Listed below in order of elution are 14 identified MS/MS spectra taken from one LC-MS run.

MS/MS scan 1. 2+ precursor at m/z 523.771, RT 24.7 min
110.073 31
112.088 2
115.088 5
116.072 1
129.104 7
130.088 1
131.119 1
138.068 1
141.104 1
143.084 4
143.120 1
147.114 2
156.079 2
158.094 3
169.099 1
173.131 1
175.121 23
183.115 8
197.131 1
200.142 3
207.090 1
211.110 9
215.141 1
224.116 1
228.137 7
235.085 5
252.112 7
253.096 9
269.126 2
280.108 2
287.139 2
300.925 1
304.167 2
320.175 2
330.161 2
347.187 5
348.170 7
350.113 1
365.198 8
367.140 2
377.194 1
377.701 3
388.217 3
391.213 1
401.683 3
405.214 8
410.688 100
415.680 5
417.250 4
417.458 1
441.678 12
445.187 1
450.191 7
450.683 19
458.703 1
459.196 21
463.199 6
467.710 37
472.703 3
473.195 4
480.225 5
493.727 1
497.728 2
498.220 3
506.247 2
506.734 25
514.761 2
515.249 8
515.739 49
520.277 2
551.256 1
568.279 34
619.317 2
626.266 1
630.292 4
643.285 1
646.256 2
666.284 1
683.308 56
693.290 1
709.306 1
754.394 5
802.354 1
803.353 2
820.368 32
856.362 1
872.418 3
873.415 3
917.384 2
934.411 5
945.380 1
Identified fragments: imm R-NH3 = 112.088, a2 = 129.104, y1-NH3 = 158.094, y1 = 175.121, y2-NH3 = 287.139, y2 = 304.167, y6^2 = 388.217, y3 = 417.250, prec-H2O^2 = 514.761, y5 = 619.317, b6 = 630.292, b8 = 872.418, y7-NH3 = 873.415
Best hit: GVDRSDIER (fairly high)
PTMs: none | Formula: C41H71N15O17 | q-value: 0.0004 | Neutral mass: 1045.527 Da | Order not shown by the fragments: G1-D3, S5-D6

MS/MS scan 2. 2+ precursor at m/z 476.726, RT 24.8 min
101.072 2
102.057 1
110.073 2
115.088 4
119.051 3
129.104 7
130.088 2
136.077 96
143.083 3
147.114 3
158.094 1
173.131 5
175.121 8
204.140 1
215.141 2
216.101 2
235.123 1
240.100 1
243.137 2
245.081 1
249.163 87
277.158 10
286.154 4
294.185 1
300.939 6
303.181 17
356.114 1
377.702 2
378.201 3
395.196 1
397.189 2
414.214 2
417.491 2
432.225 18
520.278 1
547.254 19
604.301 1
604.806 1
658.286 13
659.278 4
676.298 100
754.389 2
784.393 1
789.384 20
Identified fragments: imm Q = 101.072, imm E = 102.057, imm Y = 136.077, y1-NH3 = 158.094, y1 = 175.121, int. IE-CO = 215.141, int. IE = 243.137, int. ED = 245.081, a2 = 249.163, b2 = 277.158, y2-NH3 = 286.154, y2 = 303.181, y6^2 = 395.196, y3-H2O = 414.214, y3 = 432.225, y4 = 547.254, y5-H2O = 658.286, y5-NH3 = 659.278, y5 = 676.298, y6 = 789.384
Best hit: YIEDEQR (fairly high)
PTMs: none | Formula: C40H61N11O16 | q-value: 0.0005 | Neutral mass: 951.437 Da | Order not shown by the fragments: none

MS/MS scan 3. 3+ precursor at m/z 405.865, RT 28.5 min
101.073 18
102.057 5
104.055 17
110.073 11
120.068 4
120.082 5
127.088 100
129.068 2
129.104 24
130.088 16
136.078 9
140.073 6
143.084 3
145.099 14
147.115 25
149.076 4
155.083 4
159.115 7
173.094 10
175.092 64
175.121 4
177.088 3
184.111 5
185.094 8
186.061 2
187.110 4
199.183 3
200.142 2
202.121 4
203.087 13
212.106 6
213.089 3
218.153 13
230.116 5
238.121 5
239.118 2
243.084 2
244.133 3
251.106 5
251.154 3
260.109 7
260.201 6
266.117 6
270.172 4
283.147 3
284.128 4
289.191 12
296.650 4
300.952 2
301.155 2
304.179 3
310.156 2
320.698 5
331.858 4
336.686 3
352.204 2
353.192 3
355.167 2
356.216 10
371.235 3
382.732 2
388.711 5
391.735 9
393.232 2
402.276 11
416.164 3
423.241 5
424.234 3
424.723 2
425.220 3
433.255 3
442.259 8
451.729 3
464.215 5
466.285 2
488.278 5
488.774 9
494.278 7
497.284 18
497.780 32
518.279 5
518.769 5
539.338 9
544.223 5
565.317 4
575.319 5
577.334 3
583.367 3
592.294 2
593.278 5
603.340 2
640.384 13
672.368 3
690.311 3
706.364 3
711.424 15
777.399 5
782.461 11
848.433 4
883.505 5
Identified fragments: imm Q = 101.073, imm E = 102.057, imm H = 110.073, y1-H2O = 129.104, y1-NH3 = 130.088, imm Y = 136.078, y1 = 147.115, a2 = 251.106, y2 = 260.201, y6^2 = 336.686, y3-H2O = 371.235, b3 = 416.164, b4 = 544.223, y5 = 575.319, y6 = 672.368
Best hit: DYHQPGEEIK (fairly high)
PTMs: none | Formula: C53H78N14O19 | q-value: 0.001 | Neutral mass: 1214.573 Da | Order not shown by the fragments: D1-H3, G6-E8

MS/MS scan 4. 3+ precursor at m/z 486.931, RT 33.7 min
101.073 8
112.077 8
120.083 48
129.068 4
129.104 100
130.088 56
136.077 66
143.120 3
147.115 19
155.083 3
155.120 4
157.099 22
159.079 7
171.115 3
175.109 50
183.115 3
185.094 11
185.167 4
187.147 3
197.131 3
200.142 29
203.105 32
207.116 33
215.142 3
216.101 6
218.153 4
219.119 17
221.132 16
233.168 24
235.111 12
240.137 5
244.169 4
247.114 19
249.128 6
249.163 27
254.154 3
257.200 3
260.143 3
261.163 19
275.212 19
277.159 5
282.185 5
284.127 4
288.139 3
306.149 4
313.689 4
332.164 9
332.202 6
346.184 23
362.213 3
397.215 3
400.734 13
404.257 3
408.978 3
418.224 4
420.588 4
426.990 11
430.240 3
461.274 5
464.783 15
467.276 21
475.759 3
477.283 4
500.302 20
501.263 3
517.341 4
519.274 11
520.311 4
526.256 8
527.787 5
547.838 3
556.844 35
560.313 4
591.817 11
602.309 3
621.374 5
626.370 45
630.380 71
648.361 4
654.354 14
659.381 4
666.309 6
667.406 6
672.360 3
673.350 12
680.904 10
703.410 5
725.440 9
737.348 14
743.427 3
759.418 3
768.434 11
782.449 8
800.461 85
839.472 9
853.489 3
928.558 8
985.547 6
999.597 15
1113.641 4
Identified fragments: imm Q = 101.073, imm F = 120.083, y1-H2O = 129.104, y1-NH3 = 130.088, imm Y = 136.077, y1 = 147.115, int. GAS = 216.101, a2 = 249.163, y2-H2O = 257.200, y2 = 275.212, b2 = 277.159, y9-NH3^2 = 475.759, y10-NH3^2 = 519.274, y5 = 520.311, y10^2 = 527.787, y12^2 = 591.817, y13^2 = 648.361, y7 = 768.434, y8 = 839.472
Best hit: YLGASQATFSGTKK (high)
PTMs: none | Formula: C65H103N17O21 | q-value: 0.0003 | Protein: ABC transporter substrate-binding protein/permease (KII88_01910, A0AB35FXG3) | Organism: Leuconostoc gelidum | Neutral mass: 1457.771 Da | Order not shown by the fragments: G3-A4, S5-Q6, T8-F9, S10-T12
Probably co-isolated: AYAM(ox)TGWR/2 at m/z 486.23, with b2 = 235.111, b3 = 306.149, y3 = 418.224, y5 = 666.309, y6 = 737.348

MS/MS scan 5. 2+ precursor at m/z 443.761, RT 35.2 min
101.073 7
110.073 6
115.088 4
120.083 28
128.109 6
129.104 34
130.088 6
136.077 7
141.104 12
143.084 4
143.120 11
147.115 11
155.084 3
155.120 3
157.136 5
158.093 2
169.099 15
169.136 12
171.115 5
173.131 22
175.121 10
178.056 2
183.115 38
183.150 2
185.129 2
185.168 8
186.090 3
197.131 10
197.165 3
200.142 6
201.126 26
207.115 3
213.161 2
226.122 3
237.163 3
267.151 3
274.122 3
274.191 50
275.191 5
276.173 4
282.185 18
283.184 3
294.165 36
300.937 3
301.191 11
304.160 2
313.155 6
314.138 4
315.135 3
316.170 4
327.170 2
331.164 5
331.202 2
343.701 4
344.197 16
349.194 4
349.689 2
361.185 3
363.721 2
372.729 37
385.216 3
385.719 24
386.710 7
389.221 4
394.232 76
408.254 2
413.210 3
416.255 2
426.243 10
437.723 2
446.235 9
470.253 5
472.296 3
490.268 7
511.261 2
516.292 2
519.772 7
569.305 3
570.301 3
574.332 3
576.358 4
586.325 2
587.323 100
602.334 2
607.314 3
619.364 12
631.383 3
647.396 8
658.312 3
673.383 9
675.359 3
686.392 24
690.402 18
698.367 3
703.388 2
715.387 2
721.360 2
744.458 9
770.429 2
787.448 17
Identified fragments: y1-NH3 = 158.093, a2 = 173.131, y1 = 175.121, b2-H2O = 183.115, b2 = 201.126, y2 = 274.191, b3-H2O = 282.185, y5^2 = 294.165, int. PTD = 314.138, y6^2 = 343.701, y7-H2O^2 = 385.216, y3 = 389.221, int. VPTD = 413.210, y4 = 490.268, y5-NH3 = 570.301, y5 = 587.323, y6 = 686.392, y7 = 787.448
Best hit: VTVPTDVR (high)
PTMs: none | Formula: C38H67N11O13 | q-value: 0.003 | Protein: Redox-sensing transcriptional repressor Rex (rex, A0AB35G1J7) | Organism: Leuconostoc gelidum | Neutral mass: 885.507 Da | Order not shown by the fragments: none

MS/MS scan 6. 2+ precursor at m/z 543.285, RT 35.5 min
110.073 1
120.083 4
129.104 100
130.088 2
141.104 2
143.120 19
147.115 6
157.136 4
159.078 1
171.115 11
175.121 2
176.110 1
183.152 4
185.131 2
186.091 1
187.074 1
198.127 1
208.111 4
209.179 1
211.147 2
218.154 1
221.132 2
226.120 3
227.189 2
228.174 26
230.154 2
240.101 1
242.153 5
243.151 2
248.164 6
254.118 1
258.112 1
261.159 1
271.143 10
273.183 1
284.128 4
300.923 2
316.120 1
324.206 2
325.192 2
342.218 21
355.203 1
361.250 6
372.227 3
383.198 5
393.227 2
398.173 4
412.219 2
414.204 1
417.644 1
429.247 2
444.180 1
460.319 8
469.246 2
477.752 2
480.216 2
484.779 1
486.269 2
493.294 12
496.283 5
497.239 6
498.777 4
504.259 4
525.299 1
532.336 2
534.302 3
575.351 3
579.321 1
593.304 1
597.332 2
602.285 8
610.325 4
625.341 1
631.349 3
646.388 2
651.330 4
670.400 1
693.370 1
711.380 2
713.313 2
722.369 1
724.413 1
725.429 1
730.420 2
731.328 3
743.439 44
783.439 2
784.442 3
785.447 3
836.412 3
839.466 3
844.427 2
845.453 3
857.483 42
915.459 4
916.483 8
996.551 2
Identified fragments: y1-H2O = 129.104, y1-NH3 = 130.088, a2 = 143.120, y1 = 147.115, b2 = 171.115, b3 = 242.153, y2 = 261.159, y5 = 602.285, y6-H2O = 713.313, y6 = 731.328, y8 = 915.459
Best hit: GIAIEPEDNK (fairly high)
PTMs: none | Formula: C46H76N12O18 | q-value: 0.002 | Neutral mass: 1084.555 Da | Order not shown by the fragments: G1-I2, P6-D8
Probably co-isolated: VKNPADVLTK/2 at m/z 542.83, with b2 = 228.174, y2 = 248.164, b3 = 342.218, y3 = 361.250, y4 = 460.319, y5 = 575.351, b6 = 625.341, y6 = 646.388, b7 = 724.413, y7 = 743.439, y8 = 857.483

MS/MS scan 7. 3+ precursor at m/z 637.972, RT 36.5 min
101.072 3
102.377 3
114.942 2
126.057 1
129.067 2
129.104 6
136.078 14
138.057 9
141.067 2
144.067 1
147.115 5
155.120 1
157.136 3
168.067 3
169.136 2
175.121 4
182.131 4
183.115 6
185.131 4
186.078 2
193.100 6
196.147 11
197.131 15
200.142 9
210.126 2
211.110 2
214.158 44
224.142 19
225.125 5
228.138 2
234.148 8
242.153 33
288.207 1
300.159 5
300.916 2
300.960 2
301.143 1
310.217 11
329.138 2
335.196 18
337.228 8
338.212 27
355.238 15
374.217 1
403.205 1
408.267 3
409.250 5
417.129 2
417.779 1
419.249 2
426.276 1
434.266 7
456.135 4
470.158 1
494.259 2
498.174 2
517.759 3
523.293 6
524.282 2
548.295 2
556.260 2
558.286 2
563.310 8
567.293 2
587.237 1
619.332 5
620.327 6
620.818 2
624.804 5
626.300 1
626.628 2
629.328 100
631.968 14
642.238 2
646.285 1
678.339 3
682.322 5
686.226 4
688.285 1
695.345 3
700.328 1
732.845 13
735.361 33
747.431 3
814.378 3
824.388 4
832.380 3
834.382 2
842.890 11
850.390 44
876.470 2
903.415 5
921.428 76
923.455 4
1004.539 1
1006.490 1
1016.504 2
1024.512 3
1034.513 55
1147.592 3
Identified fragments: a1 = 101.072, imm Y = 136.078, y1 = 175.121, a2 = 200.142, y3^2 = 210.126, b2-NH3 = 211.110, b2 = 228.138, y2 = 288.207, y6^2 = 374.217, y3 = 419.249, y8-NH3^2 = 494.259, y4 = 548.295, y9-H2O^2 = 558.286, y9^2 = 567.293, y5 = 619.332, y10^2 = 624.804, prec-H2O^3 = 631.968, b6-H2O = 646.285, y11^2 = 682.322, y12^2 = 732.845, y6 = 747.431, y13^2 = 814.378, y14-NH3^2 = 834.382, y14^2 = 842.890, y7 = 876.470, y8 = 1004.539
Best hit: QVGYTDDEQEKAEMIR (fairly high)
PTMs: none | Formula: C79H126N22O31S | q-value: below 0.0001 | Protein: Glycoside hydrolase family 65 protein (KII88_08555, A0AB35G164) | Organism: Leuconostoc gelidum | Neutral mass: 1910.894 Da | Order not shown by the fragments: Q1-V2
Probably co-isolated: QLIADGDEVTSK/2 at m/z 638.33, with y1 = 147.115, y2 = 234.148, b2 = 242.153, y3 = 335.196, b3 = 355.238, b4 = 426.276, y4 = 434.266, y5 = 563.310, y6 = 678.339, y7 = 735.361, y8 = 850.390, y9 = 921.428, y10 = 1034.513

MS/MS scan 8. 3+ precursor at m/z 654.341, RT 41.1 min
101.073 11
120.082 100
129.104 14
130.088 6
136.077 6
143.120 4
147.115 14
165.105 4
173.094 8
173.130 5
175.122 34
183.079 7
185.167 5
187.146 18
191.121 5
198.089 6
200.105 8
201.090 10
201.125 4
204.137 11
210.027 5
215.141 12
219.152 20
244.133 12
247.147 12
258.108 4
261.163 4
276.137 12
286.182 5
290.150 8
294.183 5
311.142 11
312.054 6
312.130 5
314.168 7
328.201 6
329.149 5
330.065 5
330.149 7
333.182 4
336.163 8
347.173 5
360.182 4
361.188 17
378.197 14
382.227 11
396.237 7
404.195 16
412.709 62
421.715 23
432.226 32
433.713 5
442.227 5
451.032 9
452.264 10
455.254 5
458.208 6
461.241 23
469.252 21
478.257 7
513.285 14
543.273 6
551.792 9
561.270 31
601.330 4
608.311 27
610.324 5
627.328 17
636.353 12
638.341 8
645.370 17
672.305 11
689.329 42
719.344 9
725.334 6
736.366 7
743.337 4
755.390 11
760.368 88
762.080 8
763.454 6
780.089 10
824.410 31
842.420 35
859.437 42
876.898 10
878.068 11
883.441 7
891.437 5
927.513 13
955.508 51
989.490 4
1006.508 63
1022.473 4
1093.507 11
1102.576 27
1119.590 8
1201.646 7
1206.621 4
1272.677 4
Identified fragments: imm Q = 101.073, imm F = 120.082, int. EA-CO = 173.094, int. SI-CO = 173.130, y1 = 175.122, int. EA-H2O = 183.079, int. AQ = 200.105, int. EA = 201.090, int. SI = 201.125, int. FV-CO = 219.152, int. FV = 247.147, int. IF = 261.163, y2 = 290.150, b5^2 = 314.168, int. AQE = 329.149, y6-H2O^2 = 336.163, y3 = 361.188, b6^2 = 378.197, b7-H2O^2 = 412.709, b7^2 = 421.715, y4 = 432.226, b8-H2O^2 = 469.252, b8^2 = 478.257, b4 = 513.285, b9^2 = 551.792, y5 = 561.270, b10^2 = 601.330, b5 = 627.328, y6-NH3 = 672.305, y6 = 689.329, y7-NH3 = 743.337, b6 = 755.390, y7 = 760.368, b7-H2O = 824.410, b7 = 842.420, y8 = 859.437, a8 = 927.513, b8 = 955.508, y9 = 1006.508, b9 = 1102.576, y10 = 1119.590, b10 = 1201.646, y11 = 1206.621, b11 = 1272.677
Best hit: REQVNQSIFVAQEAADR (high)
PTMs: none | Formula: C82H133N27O29 | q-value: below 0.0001 | Neutral mass: 1960.001 Da | Order not shown by the fragments: R1-V4

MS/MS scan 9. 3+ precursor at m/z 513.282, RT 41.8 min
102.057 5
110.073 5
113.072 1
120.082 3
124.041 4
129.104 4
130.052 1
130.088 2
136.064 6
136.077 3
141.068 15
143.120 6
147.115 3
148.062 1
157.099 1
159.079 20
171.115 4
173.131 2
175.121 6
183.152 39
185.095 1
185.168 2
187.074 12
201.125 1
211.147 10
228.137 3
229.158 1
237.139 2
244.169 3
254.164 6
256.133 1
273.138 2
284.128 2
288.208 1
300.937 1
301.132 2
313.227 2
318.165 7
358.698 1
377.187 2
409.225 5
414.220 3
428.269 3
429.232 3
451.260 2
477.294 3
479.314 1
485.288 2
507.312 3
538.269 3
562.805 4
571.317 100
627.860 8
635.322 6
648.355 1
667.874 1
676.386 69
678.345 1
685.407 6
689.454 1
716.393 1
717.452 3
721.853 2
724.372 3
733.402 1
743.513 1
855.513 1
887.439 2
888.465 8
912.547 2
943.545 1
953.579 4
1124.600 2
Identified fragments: imm E = 102.057, imm F = 120.082, int. GV-CO = 129.104, int. GV = 157.099, a2 = 159.079, y1 = 175.121, int. PI-CO = 183.152, b2 = 187.074, int. PI = 211.147, int. PR = 254.164, a3 = 256.133, b3 = 284.128, y5^2 = 318.165, y6-H2O^2 = 358.698, y3 = 409.225, y12^3 = 451.260, int. PRPGV = 507.312, y4 = 538.269, y10-NH3^2 = 562.805, y10^2 = 571.317, y11^2 = 627.860, y5 = 635.322, y12-NH3^2 = 667.874, y12^2 = 676.386, y8 = 888.465, y10-NH3 = 1124.600
Best hit: GEPIPRPGVPESFR (high)
PTMs: none | Formula: C69H108N20O20 | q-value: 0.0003 | Neutral mass: 1536.824 Da | Order not shown by the fragments: G1-E2, P5-R6, P7-V9, S12-F13

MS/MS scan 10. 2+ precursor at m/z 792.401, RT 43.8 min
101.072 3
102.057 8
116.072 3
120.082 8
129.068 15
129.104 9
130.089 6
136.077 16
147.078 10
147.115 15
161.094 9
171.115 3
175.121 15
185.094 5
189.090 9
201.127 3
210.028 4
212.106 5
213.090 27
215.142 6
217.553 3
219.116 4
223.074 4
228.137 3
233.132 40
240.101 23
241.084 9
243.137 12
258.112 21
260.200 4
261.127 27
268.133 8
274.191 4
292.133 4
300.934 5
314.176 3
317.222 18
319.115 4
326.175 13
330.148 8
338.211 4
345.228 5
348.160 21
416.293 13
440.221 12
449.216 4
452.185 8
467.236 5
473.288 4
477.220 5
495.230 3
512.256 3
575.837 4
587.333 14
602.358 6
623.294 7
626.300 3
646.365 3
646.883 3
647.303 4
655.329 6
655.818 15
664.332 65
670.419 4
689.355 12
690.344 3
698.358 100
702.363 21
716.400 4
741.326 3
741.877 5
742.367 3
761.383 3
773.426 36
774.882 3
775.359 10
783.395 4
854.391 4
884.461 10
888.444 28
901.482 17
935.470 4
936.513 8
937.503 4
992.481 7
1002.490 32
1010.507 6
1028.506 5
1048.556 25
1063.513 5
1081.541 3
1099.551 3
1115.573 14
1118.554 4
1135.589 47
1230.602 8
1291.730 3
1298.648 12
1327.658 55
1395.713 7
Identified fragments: imm Q = 101.072, imm E = 102.057, imm F = 120.082, y1-H2O = 129.104, y1-NH3 = 130.089, imm Y = 136.077, y1 = 147.115, a2 = 161.094, b2 = 189.090, y2 = 260.200, b3-H2O = 268.133, y3 = 317.222, int. SPY-H2O = 330.148, int. SPY = 348.160, y4 = 416.293, int. PYSF = 495.230, y6 = 602.358, int. PYSFQ = 623.294, y13-H2O^2 = 689.355, y13^2 = 698.358, y7 = 716.400, y14^2 = 741.877, y8 = 773.426, prec-H2O^2 = 783.395, y9-NH3 = 884.461, y9 = 901.482, y10 = 1048.556, y11-NH3 = 1118.554, y11 = 1135.589, y12 = 1298.648, y13 = 1395.713
Best hit: TSPYSFQGNGEVGLK (high)
PTMs: none | Formula: C70H106N18O24 | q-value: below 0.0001 | Neutral mass: 1582.787 Da | Order not shown by the fragments: G10-E11

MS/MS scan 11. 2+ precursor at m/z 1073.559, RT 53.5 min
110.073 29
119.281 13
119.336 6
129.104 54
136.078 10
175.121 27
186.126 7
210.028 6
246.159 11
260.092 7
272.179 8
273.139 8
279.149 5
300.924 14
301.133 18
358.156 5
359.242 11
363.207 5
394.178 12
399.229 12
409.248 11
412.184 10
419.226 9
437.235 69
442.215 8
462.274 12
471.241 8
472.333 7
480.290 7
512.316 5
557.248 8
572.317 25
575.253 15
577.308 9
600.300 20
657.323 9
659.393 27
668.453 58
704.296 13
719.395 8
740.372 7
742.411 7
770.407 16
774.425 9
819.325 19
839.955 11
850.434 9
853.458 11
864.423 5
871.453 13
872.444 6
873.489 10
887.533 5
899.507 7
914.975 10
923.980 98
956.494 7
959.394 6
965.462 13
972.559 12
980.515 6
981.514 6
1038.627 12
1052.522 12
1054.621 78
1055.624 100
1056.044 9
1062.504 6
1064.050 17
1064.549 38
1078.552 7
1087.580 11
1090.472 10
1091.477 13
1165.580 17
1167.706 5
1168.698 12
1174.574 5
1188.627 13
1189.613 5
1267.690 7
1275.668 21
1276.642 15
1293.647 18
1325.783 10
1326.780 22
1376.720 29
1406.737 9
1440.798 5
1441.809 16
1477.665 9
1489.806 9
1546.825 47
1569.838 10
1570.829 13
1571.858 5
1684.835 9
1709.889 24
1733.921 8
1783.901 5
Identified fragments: imm H = 110.073, imm Y = 136.078, y1 = 175.121, a2 = 272.179, int. HYG = 358.156, y3 = 359.242, b3-H2O = 419.226, b3 = 437.235, int. IHYG = 471.241, b4 = 600.300, b5 = 657.323, y6 = 659.393, a6 = 742.411, b6 = 770.407, y7 = 774.425, b7 = 871.453, y8 = 873.489, y17-H2O^2 = 914.975, y17^2 = 923.980, y9 = 972.559, y18^2 = 980.515, prec-H2O^2 = 1064.549, y10 = 1087.580, b10 = 1174.574, y11 = 1188.627, y12 = 1275.668, y13 = 1376.720, y14 = 1489.806, y15 = 1546.825, y16 = 1709.889
Best hit: WIHYGLTSTDVVDTAQALR (high)
PTMs: none | Formula: C96H148N26O30 | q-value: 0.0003 | Neutral mass: 2145.103 Da | Order not shown by the fragments: T14-Q16, A17-L18

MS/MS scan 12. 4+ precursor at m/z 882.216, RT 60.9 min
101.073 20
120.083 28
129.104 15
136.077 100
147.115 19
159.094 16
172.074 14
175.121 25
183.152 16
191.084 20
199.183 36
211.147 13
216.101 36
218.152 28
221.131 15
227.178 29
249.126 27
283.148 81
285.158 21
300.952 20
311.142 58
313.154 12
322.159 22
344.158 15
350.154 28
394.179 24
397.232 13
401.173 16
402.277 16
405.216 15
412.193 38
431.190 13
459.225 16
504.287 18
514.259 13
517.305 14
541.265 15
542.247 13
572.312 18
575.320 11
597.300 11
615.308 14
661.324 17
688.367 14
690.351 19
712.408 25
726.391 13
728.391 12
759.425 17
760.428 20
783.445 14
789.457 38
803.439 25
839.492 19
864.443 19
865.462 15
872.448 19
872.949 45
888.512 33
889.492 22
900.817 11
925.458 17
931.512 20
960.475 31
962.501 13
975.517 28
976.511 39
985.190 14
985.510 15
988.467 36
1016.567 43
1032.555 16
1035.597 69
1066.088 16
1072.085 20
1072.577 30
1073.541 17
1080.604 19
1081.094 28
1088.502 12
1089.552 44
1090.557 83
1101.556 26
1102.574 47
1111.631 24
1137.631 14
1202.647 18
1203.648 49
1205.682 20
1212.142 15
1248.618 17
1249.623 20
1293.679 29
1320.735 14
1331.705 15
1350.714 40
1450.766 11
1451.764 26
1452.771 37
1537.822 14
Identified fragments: imm Q = 101.073, y1-H2O = 129.104, imm Y = 136.077, y1 = 147.115, imm W = 159.094, b2 = 216.101, b3 = 344.158, b4 = 431.190, y24^3 = 962.501, y26^3 = 1032.555, y19^2 = 1066.088, y10 = 1111.631, y21-NH3^2 = 1203.648, y21^2 = 1212.142, b10-H2O = 1248.618, b10-NH3 = 1249.623, y22^2 = 1293.679
Best hit: TNQSPIWIYYENIATHEQLLPPERLDGLSK (fairly high)
PTMs: none | Formula: C160H245N41O49 | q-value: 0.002 | Neutral mass: 3524.835 Da | Order not shown by the fragments: T1-N2, P5-I6, W7-I8, Y10-E11, N12-L20, P21-S29
Probably co-isolated: ILSEDGIFVSVVTIDR/2 at m/z 881.99, with y1 = 175.121, b2 = 227.178, b6 = 615.308, b7 = 728.391, y7 = 789.457, y9 = 1035.597, y12 = 1320.735

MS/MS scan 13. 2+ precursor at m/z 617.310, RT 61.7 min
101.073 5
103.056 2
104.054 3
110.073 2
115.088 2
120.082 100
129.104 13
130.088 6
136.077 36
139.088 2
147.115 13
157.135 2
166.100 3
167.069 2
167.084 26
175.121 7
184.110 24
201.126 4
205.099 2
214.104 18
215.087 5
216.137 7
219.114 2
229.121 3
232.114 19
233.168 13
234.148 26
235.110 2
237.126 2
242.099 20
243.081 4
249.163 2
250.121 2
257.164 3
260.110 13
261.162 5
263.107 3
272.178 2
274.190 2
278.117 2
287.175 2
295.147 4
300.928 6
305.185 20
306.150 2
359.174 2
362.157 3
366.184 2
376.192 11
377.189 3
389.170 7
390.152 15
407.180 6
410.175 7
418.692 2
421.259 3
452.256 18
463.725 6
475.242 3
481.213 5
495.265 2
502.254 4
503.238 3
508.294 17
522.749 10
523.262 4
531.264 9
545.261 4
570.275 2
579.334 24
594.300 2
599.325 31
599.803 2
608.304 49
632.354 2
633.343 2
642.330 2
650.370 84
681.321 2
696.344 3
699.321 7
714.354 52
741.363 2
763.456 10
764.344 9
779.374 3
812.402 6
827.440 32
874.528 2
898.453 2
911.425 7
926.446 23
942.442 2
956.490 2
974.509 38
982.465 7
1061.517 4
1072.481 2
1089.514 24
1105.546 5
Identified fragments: a1 = 101.073, imm M = 104.054, imm F = 120.082, y1-H2O = 129.104, y1-NH3 = 130.088, y1 = 147.115, int. LD-CO = 201.126, y2-H2O = 216.137, int. FA = 219.114, int. LD = 229.121, a2 = 232.114, int. FL-CO = 233.168, y2 = 234.148, int. DF-CO = 235.110, b2-H2O = 242.099, b2-NH3 = 243.081, b2 = 260.110, int. FL = 261.162, int. DF = 263.107, y3-H2O = 287.175, int. FF = 295.147, y3 = 305.185, int. FAS = 306.150, int. FFA = 366.184, int. FLD = 376.192, b3-H2O = 389.170, b3-NH3 = 390.152, b3 = 407.180, int. DFF = 410.175, y4 = 452.256, int. DFFA = 481.213, b4-H2O = 502.254, b4-NH3 = 503.238, int. FLDF = 523.262, y5 = 599.325, prec-H2O^2 = 608.304, y6-H2O = 696.344, y6 = 714.354, y7 = 827.440, b7-H2O = 911.425, y8 = 974.509, b8-H2O = 982.465, y9 = 1105.546
Best hit: QMFLDFFASK (high)
PTMs: none | Formula: C59H84N12O15S | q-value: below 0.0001 | Neutral mass: 1232.605 Da | Order not shown by the fragments: none
Probably co-isolated: FGLDHEINYIAASFVR/3 at m/z 617.99, with y1 = 175.121, b2 = 205.099, y2 = 274.190, y3 = 421.259, y4 = 508.294, b5 = 570.275, y5 = 579.334, y6 = 650.370, b6 = 699.321, y7 = 763.456, b7 = 812.402, b8 = 926.446, b9 = 1089.514

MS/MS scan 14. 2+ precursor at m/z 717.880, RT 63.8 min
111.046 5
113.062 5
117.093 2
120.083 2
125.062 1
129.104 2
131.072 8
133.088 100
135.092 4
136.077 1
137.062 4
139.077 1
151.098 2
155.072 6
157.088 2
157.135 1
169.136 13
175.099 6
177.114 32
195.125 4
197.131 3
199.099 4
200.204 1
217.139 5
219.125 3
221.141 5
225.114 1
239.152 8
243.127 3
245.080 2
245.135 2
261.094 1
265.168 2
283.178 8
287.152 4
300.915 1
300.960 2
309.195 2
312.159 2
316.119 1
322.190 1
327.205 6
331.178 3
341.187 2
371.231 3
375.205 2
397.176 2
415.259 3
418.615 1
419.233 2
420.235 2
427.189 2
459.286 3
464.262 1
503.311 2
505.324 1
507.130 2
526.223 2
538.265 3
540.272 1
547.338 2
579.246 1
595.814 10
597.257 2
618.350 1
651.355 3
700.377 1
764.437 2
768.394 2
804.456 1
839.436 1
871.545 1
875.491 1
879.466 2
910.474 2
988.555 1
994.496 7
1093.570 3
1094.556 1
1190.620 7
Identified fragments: imm F = 120.083, a2 = 217.139, b2 = 245.135, y2 = 322.190, y4 = 538.265, y10^2 = 595.814, y5 = 651.355, y6 = 764.437, y7 = 879.466, y8 = 994.496, y9 = 1093.570, y10 = 1190.620
Best hit: LMPVDDLLSEFR (fairly high)
PTMs: none | Formula: C64H103N15O20S | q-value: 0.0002 | Neutral mass: 1433.745 Da | Order not shown by the fragments: L1-M2, S9-E10, F11-R12

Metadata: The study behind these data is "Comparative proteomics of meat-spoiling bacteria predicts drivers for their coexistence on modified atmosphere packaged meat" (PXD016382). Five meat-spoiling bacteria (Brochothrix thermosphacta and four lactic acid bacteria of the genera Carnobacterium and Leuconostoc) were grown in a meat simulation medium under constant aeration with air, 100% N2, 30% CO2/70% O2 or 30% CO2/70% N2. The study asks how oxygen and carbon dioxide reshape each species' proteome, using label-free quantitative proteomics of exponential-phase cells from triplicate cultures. Sample details: material: bacterial cells; medium: meat simulation medium; time: exponential growth phase. Digestion of the proteins employed trypsin. Instrument used: Q Exactive HF-X. Fragmentation used: HCD.